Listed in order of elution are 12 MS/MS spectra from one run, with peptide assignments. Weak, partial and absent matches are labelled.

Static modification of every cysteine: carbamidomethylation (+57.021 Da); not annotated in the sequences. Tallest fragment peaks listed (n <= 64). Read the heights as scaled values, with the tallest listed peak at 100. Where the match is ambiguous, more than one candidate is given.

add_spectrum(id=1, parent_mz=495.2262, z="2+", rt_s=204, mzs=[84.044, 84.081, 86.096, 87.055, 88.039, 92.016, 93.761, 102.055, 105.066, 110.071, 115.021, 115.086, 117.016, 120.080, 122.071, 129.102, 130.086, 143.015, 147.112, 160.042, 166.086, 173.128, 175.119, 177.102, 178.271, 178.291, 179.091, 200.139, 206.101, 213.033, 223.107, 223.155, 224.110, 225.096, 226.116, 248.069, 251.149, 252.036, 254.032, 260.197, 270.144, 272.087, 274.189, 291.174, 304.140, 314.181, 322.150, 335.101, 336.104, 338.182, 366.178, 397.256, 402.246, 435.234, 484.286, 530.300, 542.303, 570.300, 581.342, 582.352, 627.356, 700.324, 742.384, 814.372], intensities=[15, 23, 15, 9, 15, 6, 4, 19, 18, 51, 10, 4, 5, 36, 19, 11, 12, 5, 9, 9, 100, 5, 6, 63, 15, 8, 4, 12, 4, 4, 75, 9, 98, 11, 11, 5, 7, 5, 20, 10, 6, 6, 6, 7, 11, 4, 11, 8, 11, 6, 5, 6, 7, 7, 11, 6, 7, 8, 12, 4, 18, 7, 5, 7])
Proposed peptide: SCDPQGAVR
Chance of being right: 0.85
Chemical formula: C38H64N14O15S; Theoretical neutral mass: 988.4396 Da; Precursor mass error: -1.8 ppm; Protein match: Agrin (AGRN, O00468); Protein positions: 848-856
Identified fragments:
84.044  imm(Q-NH3)
88.039  imm(D)
175.119  y_1
248.069  b_2
274.189  y_2
314.181  y_6^2
335.101  a_3
402.246  y_4
530.300  y_5
627.356  y_6
742.384  y_7

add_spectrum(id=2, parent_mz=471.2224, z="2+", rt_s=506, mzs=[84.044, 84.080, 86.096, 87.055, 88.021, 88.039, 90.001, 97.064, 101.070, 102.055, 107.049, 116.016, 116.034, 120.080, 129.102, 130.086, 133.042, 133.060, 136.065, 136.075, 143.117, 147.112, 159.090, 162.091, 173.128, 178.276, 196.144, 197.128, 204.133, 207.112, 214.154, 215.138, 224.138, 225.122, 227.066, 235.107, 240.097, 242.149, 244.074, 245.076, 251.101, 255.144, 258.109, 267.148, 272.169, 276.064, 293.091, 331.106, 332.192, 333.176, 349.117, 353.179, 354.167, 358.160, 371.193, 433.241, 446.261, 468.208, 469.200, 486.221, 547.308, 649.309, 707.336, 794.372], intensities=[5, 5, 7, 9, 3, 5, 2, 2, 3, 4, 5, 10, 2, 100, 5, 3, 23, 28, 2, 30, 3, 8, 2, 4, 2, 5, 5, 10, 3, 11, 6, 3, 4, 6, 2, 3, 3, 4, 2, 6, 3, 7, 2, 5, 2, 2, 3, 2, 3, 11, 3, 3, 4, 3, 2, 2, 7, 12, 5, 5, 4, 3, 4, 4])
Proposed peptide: FSCTLGEK
Chance of being right: 0.90
Chemical formula: C40H64N10O14S; Theoretical neutral mass: 940.4324 Da; Precursor mass error: -2.3 ppm; Protein match: Fatty acid-binding protein 5 (FABP5, Q01469); Protein positions: 65-72
Identified fragments:
84.044  imm(E-H2O)
84.080  imm(K-NH3)
86.096  imm(L/I)
102.055  imm(E)
120.080  imm(F)
129.102  y_1-H2O
130.086  y_1-NH3
133.042  imm(C(cam))
147.112  y_1
207.112  a_2
235.107  b_2
331.106  int(SCT-H2O)
333.176  y_3
349.117  int(SCT)
446.261  y_4
547.308  y_5
707.336  y_6
794.372  y_7

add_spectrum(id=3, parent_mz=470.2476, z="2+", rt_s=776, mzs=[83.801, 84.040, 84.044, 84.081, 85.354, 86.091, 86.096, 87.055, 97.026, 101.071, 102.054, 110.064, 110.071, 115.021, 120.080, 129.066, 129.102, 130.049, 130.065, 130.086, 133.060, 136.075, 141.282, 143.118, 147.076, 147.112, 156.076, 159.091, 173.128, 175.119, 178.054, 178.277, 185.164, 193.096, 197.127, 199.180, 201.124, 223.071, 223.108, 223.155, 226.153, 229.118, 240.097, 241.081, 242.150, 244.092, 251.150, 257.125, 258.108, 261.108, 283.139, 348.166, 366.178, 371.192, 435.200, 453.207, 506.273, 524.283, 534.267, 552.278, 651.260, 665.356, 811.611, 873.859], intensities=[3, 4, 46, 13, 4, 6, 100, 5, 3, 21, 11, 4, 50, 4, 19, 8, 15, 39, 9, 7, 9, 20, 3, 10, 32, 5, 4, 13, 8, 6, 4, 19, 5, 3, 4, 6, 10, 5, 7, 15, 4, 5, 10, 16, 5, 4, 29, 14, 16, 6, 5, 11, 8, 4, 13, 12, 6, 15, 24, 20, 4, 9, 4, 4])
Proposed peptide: HLDSVLQQ
Chance of being right: 0.99
Chemical formula: C40H66N12O14; Theoretical neutral mass: 938.4821 Da; Precursor mass error: -1.6 ppm; Protein match: Insulin-like growth factor-binding protein 6 (IGFBP6, P24592); Protein positions: 166-173
Identified fragments:
84.044  imm(Q-NH3)
86.096  imm(L/I)
101.071  imm(Q)
110.071  imm(H)
129.066  y_1-H2O
130.049  y_1-NH3
147.076  y_1
201.124  int(LD-CO)
223.155  a_2
229.118  int(LD)
242.150  int(LQ)
251.150  b_2
257.125  y_2-H2O
258.108  y_2-NH3
348.166  b_3-H2O
366.178  b_3
371.192  y_3-NH3
435.200  b_4-H2O
453.207  b_4
524.283  a_5
534.267  b_5-H2O
552.278  b_5
665.356  b_6

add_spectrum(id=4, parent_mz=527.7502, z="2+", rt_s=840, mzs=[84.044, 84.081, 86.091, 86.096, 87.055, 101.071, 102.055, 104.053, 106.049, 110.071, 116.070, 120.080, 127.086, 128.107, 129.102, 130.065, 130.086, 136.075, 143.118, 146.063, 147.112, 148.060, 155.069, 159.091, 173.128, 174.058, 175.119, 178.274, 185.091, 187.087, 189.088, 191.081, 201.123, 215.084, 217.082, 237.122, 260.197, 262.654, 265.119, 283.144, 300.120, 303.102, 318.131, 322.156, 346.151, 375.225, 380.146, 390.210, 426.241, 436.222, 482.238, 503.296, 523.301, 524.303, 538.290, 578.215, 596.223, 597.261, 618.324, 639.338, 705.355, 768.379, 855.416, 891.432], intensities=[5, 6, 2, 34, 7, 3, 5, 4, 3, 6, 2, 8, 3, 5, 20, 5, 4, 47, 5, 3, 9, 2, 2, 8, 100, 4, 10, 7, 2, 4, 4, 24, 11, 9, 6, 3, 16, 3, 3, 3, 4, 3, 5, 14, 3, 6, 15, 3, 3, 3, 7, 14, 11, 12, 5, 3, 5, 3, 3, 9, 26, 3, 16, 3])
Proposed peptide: YWSDLSQR
Chance of being right: 0.90
Chemical formula: C47H67N13O15; Theoretical neutral mass: 1053.4880 Da; Precursor mass error: -2.0 ppm; Protein match: Low-density lipoprotein receptor (LDLR, P01130); Protein positions: 442-449
Identified fragments:
84.044  imm(Q-NH3)
86.096  imm(L/I)
101.071  imm(Q)
136.075  imm(Y)
159.091  imm(W)
175.119  y_1
322.156  a_2
390.210  y_3
503.296  y_4
618.324  y_5
705.355  y_6
891.432  y_7

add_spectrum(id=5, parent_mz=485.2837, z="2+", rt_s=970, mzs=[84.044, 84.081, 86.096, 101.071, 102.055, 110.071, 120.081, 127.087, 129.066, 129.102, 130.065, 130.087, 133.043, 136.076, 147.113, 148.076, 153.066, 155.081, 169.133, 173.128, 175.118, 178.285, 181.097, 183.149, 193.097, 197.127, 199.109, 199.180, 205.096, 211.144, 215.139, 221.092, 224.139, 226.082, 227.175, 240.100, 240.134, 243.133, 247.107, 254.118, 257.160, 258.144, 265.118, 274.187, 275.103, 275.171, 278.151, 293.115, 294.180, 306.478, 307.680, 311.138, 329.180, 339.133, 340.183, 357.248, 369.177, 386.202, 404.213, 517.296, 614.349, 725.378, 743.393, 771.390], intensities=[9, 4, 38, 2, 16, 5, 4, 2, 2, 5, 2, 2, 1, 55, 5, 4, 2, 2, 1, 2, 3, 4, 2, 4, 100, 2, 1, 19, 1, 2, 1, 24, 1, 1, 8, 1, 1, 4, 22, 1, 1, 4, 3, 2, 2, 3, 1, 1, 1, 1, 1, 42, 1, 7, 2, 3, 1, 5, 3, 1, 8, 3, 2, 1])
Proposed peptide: LLEPIEQK
Chance of being right: 0.95
Chemical formula: C44H76N10O14; Theoretical neutral mass: 968.5542 Da; Precursor mass error: -1.4 ppm; Protein match: Rab GDP dissociation inhibitor beta (GDI2, P50395); Protein positions: 372-379
Identified fragments:
84.044  imm(E-H2O)
84.081  imm(K-NH3)
86.096  imm(L/I)
101.071  imm(Q)
102.055  imm(E)
129.102  y_1-H2O
130.087  y_1-NH3
147.113  y_1
199.180  a_2
227.175  b_2
257.160  y_2-H2O
258.144  y_2-NH3
275.171  y_2
307.680  y_5^2
386.202  y_3-H2O
404.213  y_3
517.296  y_4
614.349  y_5
725.378  y_6-H2O
743.393  y_6

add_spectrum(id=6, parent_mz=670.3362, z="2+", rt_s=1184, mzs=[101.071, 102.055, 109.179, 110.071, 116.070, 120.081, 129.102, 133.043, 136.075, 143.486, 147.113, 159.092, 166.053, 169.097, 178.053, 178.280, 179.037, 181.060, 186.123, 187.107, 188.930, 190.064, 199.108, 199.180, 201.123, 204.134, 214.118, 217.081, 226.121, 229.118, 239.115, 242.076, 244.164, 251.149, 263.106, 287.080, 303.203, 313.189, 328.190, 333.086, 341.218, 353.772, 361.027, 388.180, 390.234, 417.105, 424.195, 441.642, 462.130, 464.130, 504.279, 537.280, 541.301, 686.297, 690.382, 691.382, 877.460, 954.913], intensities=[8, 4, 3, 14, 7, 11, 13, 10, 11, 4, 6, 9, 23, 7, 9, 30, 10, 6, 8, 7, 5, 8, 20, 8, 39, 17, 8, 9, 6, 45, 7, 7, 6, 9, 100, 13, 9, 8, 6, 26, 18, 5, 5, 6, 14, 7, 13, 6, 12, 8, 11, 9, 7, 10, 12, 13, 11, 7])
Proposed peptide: VEVNVIHTANPM[Oxidation]
Chance of being right: 0.98
Chemical formula: C57H94N16O19S; Theoretical neutral mass: 1338.6602 Da; Precursor mass error: -1.7 ppm; Protein match: Calsyntenin-1 (CLSTN1, O94985); Protein positions: 808-819
Identified fragments:
102.055  imm(E)
110.071  imm(H)
166.053  y_1
199.108  y_2-CH4SO
201.123  a_2
229.118  b_2
263.106  y_2
313.189  int(VNV)
328.190  b_3
424.195  int(HTAN)
541.301  b_5
686.297  y_6

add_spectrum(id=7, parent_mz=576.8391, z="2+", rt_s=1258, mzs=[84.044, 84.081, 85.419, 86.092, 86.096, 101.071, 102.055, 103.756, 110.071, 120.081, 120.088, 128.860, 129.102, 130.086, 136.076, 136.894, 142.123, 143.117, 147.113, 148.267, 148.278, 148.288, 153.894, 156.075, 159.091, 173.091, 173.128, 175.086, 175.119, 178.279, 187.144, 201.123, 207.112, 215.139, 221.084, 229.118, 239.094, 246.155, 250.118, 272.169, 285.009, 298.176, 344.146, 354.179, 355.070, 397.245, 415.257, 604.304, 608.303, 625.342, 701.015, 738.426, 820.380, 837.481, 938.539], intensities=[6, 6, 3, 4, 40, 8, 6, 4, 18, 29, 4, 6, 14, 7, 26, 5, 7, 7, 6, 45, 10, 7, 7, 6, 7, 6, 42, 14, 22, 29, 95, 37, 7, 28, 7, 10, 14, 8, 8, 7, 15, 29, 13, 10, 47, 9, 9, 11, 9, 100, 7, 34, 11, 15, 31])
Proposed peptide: TITVLPQQPR
Chance of being right: 0.99
Chemical formula: C51H89N15O15; Theoretical neutral mass: 1151.6663 Da; Precursor mass error: -2.3 ppm; Protein match: Tyrosine-protein kinase receptor UFO (AXL, P30530); Protein positions: 220-229
Identified fragments:
84.044  imm(Q-NH3)
86.096  imm(L/I)
101.071  imm(Q)
173.128  int(TV-CO)
175.119  y_1
187.144  a_2
201.123  int(TV)
215.139  b_2
272.169  y_2
298.176  b_3-H2O
354.179  int(PQQ)
397.245  b_4-H2O
415.257  b_4
625.342  y_5
738.426  y_6
938.539  y_8

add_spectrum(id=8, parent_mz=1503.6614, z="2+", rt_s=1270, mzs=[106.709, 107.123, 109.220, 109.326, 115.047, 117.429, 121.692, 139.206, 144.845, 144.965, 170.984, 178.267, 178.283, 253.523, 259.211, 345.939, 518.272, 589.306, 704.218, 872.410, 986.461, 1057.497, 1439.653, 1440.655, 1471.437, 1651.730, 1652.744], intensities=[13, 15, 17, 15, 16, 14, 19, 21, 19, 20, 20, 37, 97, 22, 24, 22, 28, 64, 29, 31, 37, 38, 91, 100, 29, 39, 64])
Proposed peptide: GTGGSTGDADGPGGPGIPDGPGGNAGGPGEAGATGGR at M+1
Chance of being right: 0.60
Identified fragments:
518.272  y_6
589.306  y_7
872.410  y_10
986.461  y_12
1057.497  y_13
1439.653  y_18
1440.655  y_18 isotope
1651.730  y_20
1652.744  y_20 isotope

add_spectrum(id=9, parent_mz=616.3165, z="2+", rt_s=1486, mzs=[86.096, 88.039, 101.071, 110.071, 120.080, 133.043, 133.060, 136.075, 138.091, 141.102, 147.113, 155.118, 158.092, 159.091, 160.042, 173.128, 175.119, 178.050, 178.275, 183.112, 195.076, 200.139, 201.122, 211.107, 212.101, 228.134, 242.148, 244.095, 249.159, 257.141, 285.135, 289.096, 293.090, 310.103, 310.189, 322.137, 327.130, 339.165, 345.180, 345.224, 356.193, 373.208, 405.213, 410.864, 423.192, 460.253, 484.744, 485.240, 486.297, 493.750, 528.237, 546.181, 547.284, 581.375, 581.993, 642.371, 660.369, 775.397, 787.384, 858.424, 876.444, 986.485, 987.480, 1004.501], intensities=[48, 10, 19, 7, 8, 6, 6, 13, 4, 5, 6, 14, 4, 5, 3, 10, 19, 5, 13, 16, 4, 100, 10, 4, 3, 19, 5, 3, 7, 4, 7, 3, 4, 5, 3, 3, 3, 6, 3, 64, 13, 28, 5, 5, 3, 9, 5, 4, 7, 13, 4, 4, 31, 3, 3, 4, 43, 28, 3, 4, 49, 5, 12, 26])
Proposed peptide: NLQTDLSDGLR
Chance of being right: 0.99
Chemical formula: C50H86N16O20; Theoretical neutral mass: 1230.6204 Da; Precursor mass error: -1.6 ppm
Identified fragments:
86.096  imm(L/I)
88.039  imm(D)
101.071  imm(Q)
158.092  y_1-NH3
173.128  int(LS-CO)
175.119  y_1
183.112  int(LS-H2O)
200.139  a_2
201.122  int(LS)
211.107  b_2-NH3
228.134  b_2
242.148  int(LQ)
339.165  b_3-NH3
345.224  y_3
356.193  b_3
460.253  y_4
493.750  y_9-H2O^2
547.284  y_5
660.369  y_6
775.397  y_7
858.424  y_8-H2O
876.444  y_8
986.485  y_9-H2O
987.480  y_9-NH3
1004.501  y_9

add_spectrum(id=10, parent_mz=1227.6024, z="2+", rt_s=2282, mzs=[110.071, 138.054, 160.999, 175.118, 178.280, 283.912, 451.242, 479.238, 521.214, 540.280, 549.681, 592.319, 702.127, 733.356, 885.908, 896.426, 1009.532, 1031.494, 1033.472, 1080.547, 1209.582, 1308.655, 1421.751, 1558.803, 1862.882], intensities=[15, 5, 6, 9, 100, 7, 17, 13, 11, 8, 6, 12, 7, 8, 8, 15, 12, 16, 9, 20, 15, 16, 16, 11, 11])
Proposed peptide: VNQHLCGSHLVEALYLVCGER
Chance of being right: 0.99
Chemical formula: C105H168N32O32S2; Theoretical neutral mass: 2453.1944 Da; Precursor mass error: -1.7 ppm
Identified fragments:
110.071  imm(H)
175.118  y_1
451.242  a_4
479.238  b_4
521.214  y_4
592.319  b_5
733.356  y_6
896.426  y_7
1009.532  y_8
1033.472  b_9
1080.547  y_9
1209.582  y_10
1308.655  y_11
1421.751  y_12
1558.803  b_14
1862.882  y_16

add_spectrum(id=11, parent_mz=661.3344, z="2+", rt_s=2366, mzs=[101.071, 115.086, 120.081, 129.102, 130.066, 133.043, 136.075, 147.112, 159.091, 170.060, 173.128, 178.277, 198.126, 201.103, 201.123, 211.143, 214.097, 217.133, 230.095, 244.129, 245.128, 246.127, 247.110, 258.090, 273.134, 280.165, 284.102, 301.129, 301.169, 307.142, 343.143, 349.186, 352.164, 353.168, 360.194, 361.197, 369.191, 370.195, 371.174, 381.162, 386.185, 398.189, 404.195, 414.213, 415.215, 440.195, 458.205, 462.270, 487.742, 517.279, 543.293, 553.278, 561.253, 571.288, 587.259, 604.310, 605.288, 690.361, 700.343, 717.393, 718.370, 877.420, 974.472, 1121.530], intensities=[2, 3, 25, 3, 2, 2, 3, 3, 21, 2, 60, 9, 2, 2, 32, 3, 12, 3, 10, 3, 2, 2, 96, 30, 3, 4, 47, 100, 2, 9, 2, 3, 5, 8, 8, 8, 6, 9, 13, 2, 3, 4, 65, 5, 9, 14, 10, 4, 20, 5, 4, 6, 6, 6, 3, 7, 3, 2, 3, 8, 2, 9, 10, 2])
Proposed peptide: TVFPCLSIPCK
Chance of being right: 0.99
Chemical formula: C59H96N14O16S2; Theoretical neutral mass: 1320.6570 Da; Precursor mass error: -2.1 ppm; Protein match: Metalloproteinase inhibitor 1 (TIMP1, P01033); Protein positions: 151-161
Identified fragments:
120.081  imm(F)
129.102  y_1-H2O
133.043  imm(C(cam))
147.112  y_1
173.128  a_2
201.123  b_2
307.142  y_2
371.174  int(PCL)
386.185  y_3-H2O
404.195  y_3
458.205  int(PCLS)
487.742  y_8^2
517.279  y_4
571.288  int(PCLSI)
587.259  b_5-H2O
604.310  y_5
700.343  b_6-H2O
717.393  y_6
877.420  y_7
974.472  y_8

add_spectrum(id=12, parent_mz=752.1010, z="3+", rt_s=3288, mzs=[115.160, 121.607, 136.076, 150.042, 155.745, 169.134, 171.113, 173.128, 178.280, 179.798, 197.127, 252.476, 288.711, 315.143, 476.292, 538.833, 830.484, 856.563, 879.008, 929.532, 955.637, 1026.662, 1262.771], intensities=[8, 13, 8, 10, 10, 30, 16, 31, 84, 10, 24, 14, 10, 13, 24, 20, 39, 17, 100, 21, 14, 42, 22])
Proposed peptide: SIPVTPPGQDHVAVTIQLLLR
Chance of being right: 0.90
Chemical formula: C102H172N28O29; Theoretical neutral mass: 2253.2845 Da; Precursor mass error: -1.5 ppm; Protein match: Plexin-B2 (PLXNB2, O15031); Protein positions: 579-599
Identified fragments:
169.134  int(PV-CO)
171.113  int(VA)
173.128  a_2
197.127  int(PV)
830.484  y_15^2
856.563  y_7
879.008  y_16^2
929.532  y_17^2
955.637  y_8
1026.662  y_9

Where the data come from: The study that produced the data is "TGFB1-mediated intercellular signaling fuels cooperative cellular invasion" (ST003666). Sample species: Homo sapiens. The study asks how leader and follower cell subpopulations, isolated from a collectively invading cancer cell population by image-guided selection (SaGA), communicate during cooperative invasion. Conditioned media from the two subpopulations were compared by label-free proteomics to define differences in their secreted proteins. Conditioned media from leader and follower cultures; label-free LC-MS/MS proteomics on Orbitrap Fusion Lumos, searched against human UniProtKB/Swiss-Prot. The sample: material: conditioned medium; strain: follower subpopulation. Proteins were proteolysed with trypsin. These are HCD spectra acquired on Thermo Orbitrap Fusion Lumos Tribrid.